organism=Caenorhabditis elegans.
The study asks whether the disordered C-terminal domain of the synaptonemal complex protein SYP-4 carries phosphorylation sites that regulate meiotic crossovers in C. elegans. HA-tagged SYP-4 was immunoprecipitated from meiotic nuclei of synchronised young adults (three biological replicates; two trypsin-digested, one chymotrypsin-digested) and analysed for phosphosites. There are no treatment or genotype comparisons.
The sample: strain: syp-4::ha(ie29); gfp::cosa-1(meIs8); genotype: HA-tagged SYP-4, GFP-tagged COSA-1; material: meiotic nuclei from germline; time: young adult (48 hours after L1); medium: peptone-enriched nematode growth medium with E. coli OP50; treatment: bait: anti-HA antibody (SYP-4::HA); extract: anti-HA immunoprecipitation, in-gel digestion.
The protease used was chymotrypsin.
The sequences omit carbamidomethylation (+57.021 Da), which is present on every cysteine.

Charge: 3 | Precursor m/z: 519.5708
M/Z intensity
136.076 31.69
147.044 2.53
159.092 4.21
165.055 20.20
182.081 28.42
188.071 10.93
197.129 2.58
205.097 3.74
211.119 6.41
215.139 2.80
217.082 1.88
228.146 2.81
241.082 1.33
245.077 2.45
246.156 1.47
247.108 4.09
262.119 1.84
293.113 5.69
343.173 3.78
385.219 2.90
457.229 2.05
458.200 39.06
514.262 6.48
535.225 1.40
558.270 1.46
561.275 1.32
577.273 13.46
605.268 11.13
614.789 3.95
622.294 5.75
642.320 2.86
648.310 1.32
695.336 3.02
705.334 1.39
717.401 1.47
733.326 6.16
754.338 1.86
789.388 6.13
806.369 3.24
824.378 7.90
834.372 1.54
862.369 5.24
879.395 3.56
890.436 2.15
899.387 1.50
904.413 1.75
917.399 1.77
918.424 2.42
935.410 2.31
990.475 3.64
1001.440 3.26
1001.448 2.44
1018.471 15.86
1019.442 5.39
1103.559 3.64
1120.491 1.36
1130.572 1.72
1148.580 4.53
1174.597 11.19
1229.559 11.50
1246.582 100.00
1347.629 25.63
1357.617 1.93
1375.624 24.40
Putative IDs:
#1 ARDDFQERIDEY (99%)
Modifications: none
Chemical formula: C66H97N19O25
Mass error: +0.2 ppm
Explained intensity: 75%
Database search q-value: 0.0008
From protein: Succinate dehydrogenase [ubiquinone] flavoprotein subunit, mitochondrial (sdha-2, O44954)
Peptide ends: one end was not made by the enzyme
What each peak is:
- imm Y, 136.076
- y1, 182.081
- b2-NH3, 211.119
- int DE-CO, 217.082
- b2, 228.146
- int DE, 245.077
- y2-H2O, 293.113
- b3, 343.173
- int RID, 385.219
- b4, 458.200
- int ERID, 514.262
- int FQER, 561.275
- a5, 577.273
- b5, 605.268
- b10-H2O++, 614.789
- y5, 695.336
- a6, 705.334
- b6, 733.326
- y6-H2O, 806.369
- y6, 824.378
- a7, 834.372
- b7, 862.369
- y7-NH3, 935.410
- a8, 990.475
- b8-NH3, 1001.440
- b8, 1018.471
- b10-NH3, 1229.559
- b10, 1246.582
- a11, 1347.629
- b11-H2O, 1357.617
- b11, 1375.624